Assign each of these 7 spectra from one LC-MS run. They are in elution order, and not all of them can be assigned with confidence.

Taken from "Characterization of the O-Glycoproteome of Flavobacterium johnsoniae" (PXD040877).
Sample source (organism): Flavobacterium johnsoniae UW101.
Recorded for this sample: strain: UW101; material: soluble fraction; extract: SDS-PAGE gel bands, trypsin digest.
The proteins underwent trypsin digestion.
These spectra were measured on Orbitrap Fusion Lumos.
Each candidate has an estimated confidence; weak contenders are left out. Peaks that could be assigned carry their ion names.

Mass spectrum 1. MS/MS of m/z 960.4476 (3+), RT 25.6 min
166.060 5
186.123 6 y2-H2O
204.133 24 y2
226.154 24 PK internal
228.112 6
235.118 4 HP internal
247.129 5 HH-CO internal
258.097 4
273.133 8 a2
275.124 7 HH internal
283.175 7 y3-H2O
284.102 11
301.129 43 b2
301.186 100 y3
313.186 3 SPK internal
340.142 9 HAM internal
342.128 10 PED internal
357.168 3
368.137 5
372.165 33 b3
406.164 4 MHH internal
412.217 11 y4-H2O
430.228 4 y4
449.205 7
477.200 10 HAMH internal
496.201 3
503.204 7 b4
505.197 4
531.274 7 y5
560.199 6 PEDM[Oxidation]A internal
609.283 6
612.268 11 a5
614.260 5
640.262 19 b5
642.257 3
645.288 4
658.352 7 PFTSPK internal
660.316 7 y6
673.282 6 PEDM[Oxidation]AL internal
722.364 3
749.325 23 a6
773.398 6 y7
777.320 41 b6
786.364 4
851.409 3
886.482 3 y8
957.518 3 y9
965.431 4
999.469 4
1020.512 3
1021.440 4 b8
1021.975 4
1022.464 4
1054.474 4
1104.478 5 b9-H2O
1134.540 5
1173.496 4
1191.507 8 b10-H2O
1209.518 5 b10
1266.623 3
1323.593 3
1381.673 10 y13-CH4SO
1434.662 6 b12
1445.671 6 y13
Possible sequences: {"YHAMHHPFTSPKPEDM[Oxidation]ALLETEPGK": "very strong, 99%"}
Monoisotopic mass: 2878.3418 Da
Protein: Aspartate--tRNA ligase (aspS, A5FKJ2)
Taxon: Flavobacterium johnsoniae

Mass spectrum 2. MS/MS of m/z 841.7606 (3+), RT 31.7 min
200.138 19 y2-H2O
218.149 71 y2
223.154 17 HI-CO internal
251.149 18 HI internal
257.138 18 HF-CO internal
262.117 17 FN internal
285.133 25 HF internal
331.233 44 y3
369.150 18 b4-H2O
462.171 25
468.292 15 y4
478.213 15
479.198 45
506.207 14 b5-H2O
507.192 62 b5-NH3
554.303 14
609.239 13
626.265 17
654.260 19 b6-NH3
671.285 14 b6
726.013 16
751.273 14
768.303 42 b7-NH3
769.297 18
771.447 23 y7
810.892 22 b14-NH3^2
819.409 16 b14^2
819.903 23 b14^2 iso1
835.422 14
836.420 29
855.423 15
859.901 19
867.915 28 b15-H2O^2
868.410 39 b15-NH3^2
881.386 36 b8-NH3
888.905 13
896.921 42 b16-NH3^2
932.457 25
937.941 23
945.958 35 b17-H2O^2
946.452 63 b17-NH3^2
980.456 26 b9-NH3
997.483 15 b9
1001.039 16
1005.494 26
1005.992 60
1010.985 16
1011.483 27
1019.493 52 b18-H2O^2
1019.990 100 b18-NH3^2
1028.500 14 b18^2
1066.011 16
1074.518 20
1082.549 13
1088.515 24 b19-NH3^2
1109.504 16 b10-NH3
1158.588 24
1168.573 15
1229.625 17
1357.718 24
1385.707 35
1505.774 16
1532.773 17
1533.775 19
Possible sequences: {"QSGNHFNIVENQLRDGVFHIAK": "strong, 90%"}
Monoisotopic mass: 2522.2779 Da
Protein: Triosephosphate isomerase (tpiA, A5FE44)
Taxon: Flavobacterium johnsoniae

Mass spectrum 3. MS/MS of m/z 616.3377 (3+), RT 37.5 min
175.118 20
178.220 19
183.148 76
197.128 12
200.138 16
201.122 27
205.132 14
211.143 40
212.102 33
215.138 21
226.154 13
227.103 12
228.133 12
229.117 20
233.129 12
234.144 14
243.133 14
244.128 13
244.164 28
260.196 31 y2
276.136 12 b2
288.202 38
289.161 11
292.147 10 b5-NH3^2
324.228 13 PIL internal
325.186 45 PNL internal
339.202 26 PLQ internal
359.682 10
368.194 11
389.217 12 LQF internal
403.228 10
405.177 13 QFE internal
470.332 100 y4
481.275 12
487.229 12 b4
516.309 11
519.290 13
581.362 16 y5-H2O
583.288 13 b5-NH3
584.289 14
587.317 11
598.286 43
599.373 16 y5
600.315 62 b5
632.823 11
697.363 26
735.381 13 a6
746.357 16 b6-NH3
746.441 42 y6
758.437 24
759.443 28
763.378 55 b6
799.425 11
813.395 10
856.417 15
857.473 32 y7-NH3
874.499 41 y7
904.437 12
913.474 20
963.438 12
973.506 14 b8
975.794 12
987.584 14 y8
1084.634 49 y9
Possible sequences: {"M[Oxidation]KPNLYPLQFEPILK": "very strong, 99%"}
Monoisotopic mass: 1846.0063 Da
Protein: Phosphohexomutase (Fjoh_0266, A5FNC2)
Taxon: Flavobacterium johnsoniae

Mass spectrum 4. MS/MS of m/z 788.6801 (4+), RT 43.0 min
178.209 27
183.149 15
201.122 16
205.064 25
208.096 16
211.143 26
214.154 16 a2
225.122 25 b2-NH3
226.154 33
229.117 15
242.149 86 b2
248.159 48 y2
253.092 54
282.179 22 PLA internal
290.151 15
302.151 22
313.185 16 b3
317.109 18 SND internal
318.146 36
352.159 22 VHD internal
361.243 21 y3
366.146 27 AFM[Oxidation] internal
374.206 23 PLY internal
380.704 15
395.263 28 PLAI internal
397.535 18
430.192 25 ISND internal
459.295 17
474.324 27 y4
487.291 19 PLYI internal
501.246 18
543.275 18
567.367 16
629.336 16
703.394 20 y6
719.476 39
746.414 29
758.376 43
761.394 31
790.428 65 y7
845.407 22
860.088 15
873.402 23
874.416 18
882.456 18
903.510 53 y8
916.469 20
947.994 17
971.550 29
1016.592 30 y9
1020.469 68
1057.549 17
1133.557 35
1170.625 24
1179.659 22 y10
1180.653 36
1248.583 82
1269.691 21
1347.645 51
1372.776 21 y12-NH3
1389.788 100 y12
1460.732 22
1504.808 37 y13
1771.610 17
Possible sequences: {"IQAFM[Oxidation]ANPKPLAIVHDPLYIISNDLLTK": "strong, 90%"}
Monoisotopic mass: 3150.7151 Da
Protein: Dipeptidyl-peptidase (Fjoh_0416, A5FMW8)
Taxon: Flavobacterium johnsoniae

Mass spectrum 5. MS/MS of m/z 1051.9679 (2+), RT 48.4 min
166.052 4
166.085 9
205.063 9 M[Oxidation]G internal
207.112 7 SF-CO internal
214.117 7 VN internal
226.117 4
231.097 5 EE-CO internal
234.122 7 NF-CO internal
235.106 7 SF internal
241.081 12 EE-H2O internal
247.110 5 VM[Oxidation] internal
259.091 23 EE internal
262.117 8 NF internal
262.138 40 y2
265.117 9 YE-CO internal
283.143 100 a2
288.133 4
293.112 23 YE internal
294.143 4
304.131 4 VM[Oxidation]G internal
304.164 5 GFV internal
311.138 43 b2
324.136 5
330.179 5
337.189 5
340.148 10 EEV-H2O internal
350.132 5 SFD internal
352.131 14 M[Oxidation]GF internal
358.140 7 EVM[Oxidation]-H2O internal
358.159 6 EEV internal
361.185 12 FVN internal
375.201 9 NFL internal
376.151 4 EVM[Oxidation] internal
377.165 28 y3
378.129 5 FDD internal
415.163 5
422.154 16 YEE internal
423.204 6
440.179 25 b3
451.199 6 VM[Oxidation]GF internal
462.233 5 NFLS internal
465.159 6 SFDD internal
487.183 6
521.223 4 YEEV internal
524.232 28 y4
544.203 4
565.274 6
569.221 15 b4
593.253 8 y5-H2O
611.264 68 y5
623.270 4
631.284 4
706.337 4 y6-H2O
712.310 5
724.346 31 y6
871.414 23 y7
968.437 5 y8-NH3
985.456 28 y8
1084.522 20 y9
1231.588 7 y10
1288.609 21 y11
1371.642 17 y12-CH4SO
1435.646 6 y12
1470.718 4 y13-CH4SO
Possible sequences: {"FYEEVM[Oxidation]GFVNFLSFDDK": "very strong, 99%"}
Monoisotopic mass: 2101.9343 Da
Protein: 4-hydroxyphenylpyruvate dioxygenase (Fjoh_0729, A5FM06)
Taxon: Flavobacterium johnsoniae

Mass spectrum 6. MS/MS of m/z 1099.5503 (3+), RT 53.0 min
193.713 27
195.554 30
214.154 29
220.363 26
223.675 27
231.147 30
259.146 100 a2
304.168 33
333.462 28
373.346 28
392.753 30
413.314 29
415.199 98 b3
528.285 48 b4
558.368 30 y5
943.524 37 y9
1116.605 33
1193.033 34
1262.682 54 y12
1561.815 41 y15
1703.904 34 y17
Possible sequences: {"[Acetyl]-MIQIYNTTEEINTAAADLFTAAAQDAIAKR": "weak, 60%"}

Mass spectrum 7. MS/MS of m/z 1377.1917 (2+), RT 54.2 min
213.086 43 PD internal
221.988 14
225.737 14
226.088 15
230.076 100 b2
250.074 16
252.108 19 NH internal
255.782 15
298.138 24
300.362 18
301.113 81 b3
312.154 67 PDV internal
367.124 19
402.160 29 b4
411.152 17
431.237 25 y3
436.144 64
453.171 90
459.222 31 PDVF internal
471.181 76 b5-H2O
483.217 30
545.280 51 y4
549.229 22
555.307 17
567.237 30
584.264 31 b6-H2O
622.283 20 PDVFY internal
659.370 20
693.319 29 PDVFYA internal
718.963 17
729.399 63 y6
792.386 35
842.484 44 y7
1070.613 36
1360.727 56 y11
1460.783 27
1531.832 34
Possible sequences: {"DNATSIPDVFYAVYQNIIAINHFK": "strong, 90%"}
Monoisotopic mass: 2752.3861 Da
Protein: Anthranilate synthase component 1 (Fjoh_4890, A5FA83)
Taxon: Flavobacterium johnsoniae